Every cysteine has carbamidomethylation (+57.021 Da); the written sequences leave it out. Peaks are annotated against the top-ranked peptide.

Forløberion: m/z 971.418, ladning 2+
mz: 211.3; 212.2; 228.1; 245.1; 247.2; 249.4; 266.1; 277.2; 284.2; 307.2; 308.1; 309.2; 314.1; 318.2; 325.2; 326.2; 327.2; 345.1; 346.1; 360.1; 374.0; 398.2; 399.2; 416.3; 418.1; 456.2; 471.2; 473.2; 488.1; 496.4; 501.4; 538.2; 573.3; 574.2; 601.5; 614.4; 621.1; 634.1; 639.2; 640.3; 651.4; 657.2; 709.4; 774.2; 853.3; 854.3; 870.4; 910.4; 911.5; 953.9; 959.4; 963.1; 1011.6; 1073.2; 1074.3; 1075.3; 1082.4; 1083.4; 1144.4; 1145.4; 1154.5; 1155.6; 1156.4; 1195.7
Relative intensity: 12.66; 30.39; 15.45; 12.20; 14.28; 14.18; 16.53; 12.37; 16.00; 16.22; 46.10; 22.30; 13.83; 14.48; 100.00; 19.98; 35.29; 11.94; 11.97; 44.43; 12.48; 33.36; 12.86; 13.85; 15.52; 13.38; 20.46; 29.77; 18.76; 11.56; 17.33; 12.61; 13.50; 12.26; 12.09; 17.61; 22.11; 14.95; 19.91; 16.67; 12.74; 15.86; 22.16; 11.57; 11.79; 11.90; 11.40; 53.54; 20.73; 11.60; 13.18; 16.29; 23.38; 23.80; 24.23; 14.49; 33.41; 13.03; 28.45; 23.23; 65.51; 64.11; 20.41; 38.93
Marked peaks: y3 360.1, y7 853.3, y8 910.4, y9 1073.2, y10 1144.4, b2 212.2, b3 325.2, b4 488.1, b5 651.4, y2-H2O 228.1, b3-H2O 307.2, b3-NH3 308.1, b4-NH3 471.2, y8 M+1 911.5, y10 M+1 1145.4
Possible peptides:
  NPIYYFAYGSCMDNAR, probability 99%
Modified residues: only the fixed ones
Formula: C86H120N22O26S2
Intensity explained: 33%
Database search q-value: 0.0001
From protein: Putative gamma-glutamylcyclotransferase YkqA (ykqA, P39759)
Residues: 126-141
Precursor neutral mass: 1940.821 Da
Residues whose order the peaks leave open: N1-P2, S10-D13, N14-R16

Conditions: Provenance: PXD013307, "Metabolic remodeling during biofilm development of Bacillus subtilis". The specimen is from Bacillus subtilis subsp. subtilis NCIB 3610 = ATCC 6051 = DSM 10. The peptides come from proteins digested with trypsin. How were the ions fragmented? By HCD. The fragment scans are low resolution (about ±0.5 m/z).